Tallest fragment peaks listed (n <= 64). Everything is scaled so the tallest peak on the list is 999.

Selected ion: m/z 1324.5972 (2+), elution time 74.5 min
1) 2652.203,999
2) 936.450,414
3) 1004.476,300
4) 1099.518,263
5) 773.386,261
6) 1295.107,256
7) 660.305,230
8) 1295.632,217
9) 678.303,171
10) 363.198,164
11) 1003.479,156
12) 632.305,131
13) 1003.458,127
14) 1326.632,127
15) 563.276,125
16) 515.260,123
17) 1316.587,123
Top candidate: APTFNELYYPDYGNPDLDAETSR
Reliability: highly likely, 90%
Not ruled out: nothing close
Modified residues: none | Theoretical neutral mass: 2647.1714 Da | Error: +3.2 ppm | Share of listed intensity explained: 46% | Backbone bonds with an ion: 8 of 22 | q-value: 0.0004 | Order not shown by the fragments: A1-E6, P10-N14, P15-L17, A19-E20, T21-R23
Peaks accounted for: 363.198 (y3+), 563.276 (y5+), 632.305 (a6+), 660.305 (b6+), 678.303 (y6+), 773.386 (b7+), 936.450 (b8+), 1003.479 (y9+), 1099.518 (b9+)

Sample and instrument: Digestion: trypsin. The instrument used was timsTOF HT.